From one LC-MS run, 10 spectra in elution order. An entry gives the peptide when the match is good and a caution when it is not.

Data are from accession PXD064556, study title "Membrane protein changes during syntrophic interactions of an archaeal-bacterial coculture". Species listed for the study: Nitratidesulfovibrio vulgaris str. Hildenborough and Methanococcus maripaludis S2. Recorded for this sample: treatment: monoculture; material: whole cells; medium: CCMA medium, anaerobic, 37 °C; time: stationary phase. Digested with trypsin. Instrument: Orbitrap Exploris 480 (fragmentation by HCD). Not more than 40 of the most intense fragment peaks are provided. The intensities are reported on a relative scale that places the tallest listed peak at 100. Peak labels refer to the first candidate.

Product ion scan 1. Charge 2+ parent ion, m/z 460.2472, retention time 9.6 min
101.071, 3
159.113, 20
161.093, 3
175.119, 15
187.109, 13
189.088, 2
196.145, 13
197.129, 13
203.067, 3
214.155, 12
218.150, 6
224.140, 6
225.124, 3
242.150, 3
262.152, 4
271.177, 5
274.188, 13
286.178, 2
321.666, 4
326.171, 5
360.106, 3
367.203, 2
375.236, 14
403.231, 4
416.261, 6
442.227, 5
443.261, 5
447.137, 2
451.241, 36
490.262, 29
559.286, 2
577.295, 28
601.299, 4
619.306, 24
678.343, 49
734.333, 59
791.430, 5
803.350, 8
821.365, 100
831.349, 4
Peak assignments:
a1+: 101.071
y1+: 175.119
a2+: 214.155
b2-H2O+: 224.140
b2-NH3+: 225.124
b2+: 242.150
y2+: 274.188
b3-NH3+: 326.171
y3+: 403.231
prec-H2O++: 451.241
y4+: 490.262
y5-H2O+: 559.286
y5+: 577.295
y6+: 678.343
y7+: 791.430
Top hit: QLTSSEVR
Estimated probability: 99%
Modified residues: none | Error: +3.0 ppm | Explained intensity: 39% | Protein match: DNA-directed RNA polymerase subunit Rpo1N (rpoA1, Q6LXI8) | Order taken from the database: none
Looks chimeric with: VSDEDISR/2 at m/z 460.72, with b2+ 187.109, y2+ 262.152, y3+ 375.236, y5+ 619.306, y6+ 734.333, y7+ 821.365

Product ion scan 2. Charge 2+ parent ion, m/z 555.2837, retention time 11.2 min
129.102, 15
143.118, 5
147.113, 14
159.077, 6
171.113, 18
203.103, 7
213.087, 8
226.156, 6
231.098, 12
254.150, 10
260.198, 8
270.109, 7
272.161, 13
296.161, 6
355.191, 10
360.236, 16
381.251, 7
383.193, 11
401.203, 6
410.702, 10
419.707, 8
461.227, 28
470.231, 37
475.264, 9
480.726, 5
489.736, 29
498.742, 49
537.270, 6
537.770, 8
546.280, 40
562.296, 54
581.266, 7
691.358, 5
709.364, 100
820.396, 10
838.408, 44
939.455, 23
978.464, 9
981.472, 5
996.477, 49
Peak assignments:
y1-H2O+: 129.102
a2+: 143.118
y1+: 147.113
internal GT: 159.077
b2+: 171.113
internal TE-CO: 203.103
internal TE-H2O: 213.087
internal TE: 231.098
b3-H2O+: 254.150
b3+: 272.161
y3+: 360.236
b4-H2O+: 383.193
b4+: 401.203
y7-H2O++: 410.702
y7++: 419.707
y8-H2O++: 461.227
y8++: 470.231
y4+: 475.264
y9-H2O++: 489.736
y9++: 498.742
prec-H2O++: 546.280
y5+: 562.296
y6-H2O+: 691.358
y6+: 709.364
y7-H2O+: 820.396
y7+: 838.408
y8+: 939.455
y9-H2O+: 978.464
y9+: 996.477
Top hit: LGTEFSDRGK
Estimated probability: 99%
Modified residues: none | Error: +1.4 ppm | Explained intensity: 90% | Protein match: Glutamyl-tRNA(Gln) amidotransferase subunit E (gatE, Q6LXT2) | Order taken from the database: R8-G9

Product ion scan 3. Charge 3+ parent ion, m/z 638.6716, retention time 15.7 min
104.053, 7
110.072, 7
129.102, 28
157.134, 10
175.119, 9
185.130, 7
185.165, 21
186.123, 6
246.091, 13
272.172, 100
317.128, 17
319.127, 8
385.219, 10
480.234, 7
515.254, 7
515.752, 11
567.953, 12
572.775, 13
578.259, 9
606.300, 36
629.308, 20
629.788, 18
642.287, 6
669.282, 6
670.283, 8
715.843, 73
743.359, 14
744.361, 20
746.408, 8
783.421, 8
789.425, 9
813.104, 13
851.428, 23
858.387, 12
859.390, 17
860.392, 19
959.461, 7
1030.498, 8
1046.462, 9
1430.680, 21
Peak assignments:
y1+: 175.119
a2+: 185.165
y2+: 272.172
internal DIR: 385.219
y15+++: 567.953
y15++: 851.428
Top hit: LVPSDSSEKVTDIRDPR
Estimated probability: 60%

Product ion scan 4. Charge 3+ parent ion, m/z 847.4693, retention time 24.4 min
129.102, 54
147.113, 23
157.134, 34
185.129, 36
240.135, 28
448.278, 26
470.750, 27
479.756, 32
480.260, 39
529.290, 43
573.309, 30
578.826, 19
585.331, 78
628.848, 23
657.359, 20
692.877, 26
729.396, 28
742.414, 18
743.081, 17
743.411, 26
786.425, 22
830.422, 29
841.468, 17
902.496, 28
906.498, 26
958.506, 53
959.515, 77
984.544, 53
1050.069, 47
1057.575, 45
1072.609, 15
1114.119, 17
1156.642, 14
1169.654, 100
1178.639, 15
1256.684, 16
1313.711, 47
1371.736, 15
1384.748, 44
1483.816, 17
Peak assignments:
y1-H2O+: 129.102
y1+: 147.113
a2+: 157.134
b2+: 185.129
y4+: 448.278
b9-H2O++: 470.750
b9++: 479.756
y9++: 480.260
b10++: 529.290
b5+: 573.309
b11++: 578.826
y11++: 585.331
y12++: 628.848
y13++: 657.359
y14++: 692.877
b7+: 729.396
y15++: 742.414
y22+++: 743.081
y22+++ isotope: 743.411
prec-H2O+++: 841.468
y8+: 902.496
y18++: 906.498
b9+: 958.506
y9+: 959.515
y20++: 984.544
y21++: 1050.069
b10+: 1057.575
y10+: 1072.609
y22++: 1114.119
b11+: 1156.642
y11+: 1169.654
y23++: 1178.639
y12+: 1256.684
y13+: 1313.711
b14+: 1371.736
y14+: 1384.748
y15+: 1483.816
Top hit: ALEKMGVTQVVAGSPIGPNKDTSIK
Estimated probability: 99%
Modified residues: none | Error: +7.1 ppm | Explained intensity: 94% | Protein match: 5,10-methylenetetrahydromethanopterin reductase (mer, Q6M159) | Order taken from the database: A1-L2, G6-V7, T8-Q9, P18-D21, T22-I24

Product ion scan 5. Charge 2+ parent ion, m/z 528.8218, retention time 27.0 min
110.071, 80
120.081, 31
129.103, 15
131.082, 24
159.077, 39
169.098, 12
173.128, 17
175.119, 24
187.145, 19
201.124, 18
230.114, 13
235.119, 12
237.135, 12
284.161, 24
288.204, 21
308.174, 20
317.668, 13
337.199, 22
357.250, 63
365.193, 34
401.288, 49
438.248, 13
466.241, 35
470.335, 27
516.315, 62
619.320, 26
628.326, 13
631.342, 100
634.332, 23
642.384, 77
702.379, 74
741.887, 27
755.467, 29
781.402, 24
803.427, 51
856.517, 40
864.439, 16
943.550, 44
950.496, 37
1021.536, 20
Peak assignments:
y1-H2O+: 129.103
a2+: 173.128
b2+: 201.124
b3-H2O+: 284.161
y3+: 357.250
y4+: 470.335
y6+: 642.384
y7+: 755.467
y8+: 856.517
y9+: 943.550
Top hit: ISTIGDIPIK
Estimated probability: 99%
Modified residues: none | Error: +6.0 ppm | Explained intensity: 27% | Protein match: Shikimate kinase (aroK, Q6M0F1) | Order taken from the database: G5-D6, P8-K10
Looks chimeric with: TGAVHPAFTADDLIR/3 at m/z 528.61, with b2+ 159.077, y1+ 175.119, b3+ 230.114, y2+ 288.204, y3+ 401.288, b5+ 466.241, y4+ 516.315, y5+ 631.342, b7+ 634.332, y6+ 702.379, b8+ 781.402, y7+ 803.427, y8+ 950.496, y9+ 1021.536

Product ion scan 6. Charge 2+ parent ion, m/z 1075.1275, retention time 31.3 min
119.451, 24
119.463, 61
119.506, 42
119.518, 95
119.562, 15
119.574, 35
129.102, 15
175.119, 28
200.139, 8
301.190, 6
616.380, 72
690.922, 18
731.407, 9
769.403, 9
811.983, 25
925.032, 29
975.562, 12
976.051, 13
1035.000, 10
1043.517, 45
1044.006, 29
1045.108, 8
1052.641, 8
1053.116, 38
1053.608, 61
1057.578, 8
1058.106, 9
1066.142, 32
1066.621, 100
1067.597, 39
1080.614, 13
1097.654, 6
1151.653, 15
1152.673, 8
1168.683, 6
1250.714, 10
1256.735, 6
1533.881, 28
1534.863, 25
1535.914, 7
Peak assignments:
y1+: 175.119
b2+: 200.139
b3+: 301.190
y5+: 616.380
y12++: 690.922
y6+: 731.407
b7+: 769.403
y14++: 811.983
y16++: 925.032
y17++: 975.562
prec-NH3++: 1066.621
y9-NH3+: 1080.614
y9+: 1097.654
y10-NH3+: 1151.653
y10+: 1168.683
y11-NH3+: 1250.714
b14+: 1533.881
Top hit: AKTPEIEIVAPIRDLNLTR
Estimated probability: 99%
Modified residues: none | Error: +6.4 ppm | Explained intensity: 38% | Protein match: Argininosuccinate synthase (argG, P61527) | Order taken from the database: A1-K2, P4-E5, I6-E7, I8-V9, P11-R13, L15-T18

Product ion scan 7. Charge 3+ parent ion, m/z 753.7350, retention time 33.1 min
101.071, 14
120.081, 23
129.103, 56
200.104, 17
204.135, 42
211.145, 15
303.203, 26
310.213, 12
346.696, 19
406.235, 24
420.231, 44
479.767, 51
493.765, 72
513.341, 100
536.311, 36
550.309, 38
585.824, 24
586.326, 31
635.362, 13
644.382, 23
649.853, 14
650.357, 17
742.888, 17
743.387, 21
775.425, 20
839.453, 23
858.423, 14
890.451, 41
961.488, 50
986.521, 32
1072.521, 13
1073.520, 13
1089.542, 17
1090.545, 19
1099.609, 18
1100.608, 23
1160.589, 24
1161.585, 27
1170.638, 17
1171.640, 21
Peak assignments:
immonium Q: 101.071
immonium F: 120.081
y1-H2O+: 129.103
internal AQ: 200.104
y2+: 204.135
internal PL: 211.145
y3+: 303.203
internal PLV: 310.213
b7++: 346.696
b8++: 420.231
b9++: 493.765
y5+: 513.341
b10++: 550.309
b11++: 585.824
b11++ isotope: 586.326
b6+: 635.362
y6+: 644.382
b12++: 649.853
b12++ isotope: 650.357
b14++: 742.888
b14++ isotope: 743.387
y7+: 775.425
b8+: 839.453
y8+: 890.451
y9+: 961.488
b9+: 986.521
y10-NH3+: 1072.521
y10-NH3+ isotope: 1073.520
y10+: 1089.542
y10+ isotope: 1090.545
b10+: 1099.609
b10+ isotope: 1100.608
y11+: 1160.589
y11+ isotope: 1161.585
b11+: 1170.638
b11+ isotope: 1171.640
Top hit: KIANAHGFFIAQADMMPLVGK
Estimated probability: 99%
Modified residues: none | Error: +5.6 ppm | Explained intensity: 89% | Protein match: Large ribosomal subunit protein uL1 (rpl1, Q6M0L0) | Order taken from the database: K1-H6, P17-L18, G20-K21

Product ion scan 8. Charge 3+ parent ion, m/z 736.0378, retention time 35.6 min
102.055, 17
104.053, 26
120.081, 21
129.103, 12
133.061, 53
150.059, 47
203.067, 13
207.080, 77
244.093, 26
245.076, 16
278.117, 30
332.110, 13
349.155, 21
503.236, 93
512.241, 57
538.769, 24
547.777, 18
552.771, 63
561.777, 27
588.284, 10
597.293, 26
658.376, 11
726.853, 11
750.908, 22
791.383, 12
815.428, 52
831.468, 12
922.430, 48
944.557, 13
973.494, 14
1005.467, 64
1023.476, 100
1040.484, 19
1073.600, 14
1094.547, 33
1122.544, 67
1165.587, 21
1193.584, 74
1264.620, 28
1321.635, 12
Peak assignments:
immonium E: 102.055
immonium F: 120.081
y1+: 133.061
y2-H2O+: 244.093
y2-NH3+: 245.076
b13++: 750.908
b14++: 815.428
b7+: 831.468
b8+: 944.557
b9+: 1073.600
Top hit: NKAEKFLLELEGQELSDEN
Estimated probability: 90%
Modified residues: none | Error: +5.2 ppm | Explained intensity: 19% | Protein match: DNA-directed RNA polymerase subunit Rpo3 (rpoD, Q6LXM8) | Order taken from the database: N1-L7, L10-Q13, L15-E18

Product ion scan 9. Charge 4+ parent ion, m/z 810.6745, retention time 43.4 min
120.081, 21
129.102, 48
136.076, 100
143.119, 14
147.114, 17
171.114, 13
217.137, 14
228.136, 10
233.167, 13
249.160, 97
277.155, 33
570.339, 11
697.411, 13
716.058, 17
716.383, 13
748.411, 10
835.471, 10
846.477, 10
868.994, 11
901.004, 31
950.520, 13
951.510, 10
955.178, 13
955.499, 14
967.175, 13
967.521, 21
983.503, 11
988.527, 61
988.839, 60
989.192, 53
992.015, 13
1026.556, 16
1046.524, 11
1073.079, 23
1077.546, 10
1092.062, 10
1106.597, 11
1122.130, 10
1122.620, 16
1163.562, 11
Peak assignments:
immonium F: 120.081
y1-H2O+: 129.102
immonium Y: 136.076
internal LG-CO: 143.119
y1+: 147.114
internal LG: 171.114
internal IN: 228.136
a2+: 249.160
b2+: 277.155
y25++++: 716.383
y20+++: 748.411
y16-CH4SO++: 868.994
y16++: 901.004
y17++: 950.520
y26+++: 988.527
y10+: 1106.597
y20++: 1122.130
Top hit: YLTDDEFINTKVPEIINKM(+15.99)ESELGALIK
Estimated probability: 60%

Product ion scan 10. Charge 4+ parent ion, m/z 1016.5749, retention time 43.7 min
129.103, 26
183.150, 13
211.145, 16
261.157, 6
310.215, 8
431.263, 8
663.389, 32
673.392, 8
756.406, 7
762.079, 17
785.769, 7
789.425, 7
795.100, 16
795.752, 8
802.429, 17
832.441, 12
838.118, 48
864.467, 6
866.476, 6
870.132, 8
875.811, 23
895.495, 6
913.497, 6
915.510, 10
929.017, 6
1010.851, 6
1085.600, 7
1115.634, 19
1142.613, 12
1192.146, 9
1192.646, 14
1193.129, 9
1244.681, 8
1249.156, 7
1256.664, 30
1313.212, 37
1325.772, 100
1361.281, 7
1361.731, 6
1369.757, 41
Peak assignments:
y1-H2O+: 129.103
internal IP-CO: 183.150
internal IP: 211.145
y2+: 261.157
internal PLV: 310.215
y4+: 431.263
y12++: 663.389
y6+: 673.392
b20+++: 762.079
b21+++: 795.100
y7+: 802.429
b22+++: 838.118
b23+++: 875.811
b24+++: 913.497
y8+: 915.510
b16++: 929.017
b19++: 1085.600
y10+: 1115.634
b20++: 1142.613
b21++: 1192.146
b21++ isotope: 1192.646
b22++: 1256.664
b23++: 1313.212
y12+: 1325.772
b24++: 1369.757
Top hit: KIYVIVDRQEGAKENLAQNNVELIPLVTIEELGLNK
Estimated probability: 90%
Modified residues: none | Error: +8.4 ppm | Explained intensity: 83% | Protein match: Orotate phosphoribosyltransferase (pyrE, Q6LX60) | Order taken from the database: K1-L16, A17-N19, P25-L26, V27-T28, E31-L32, G33-L34, N35-K36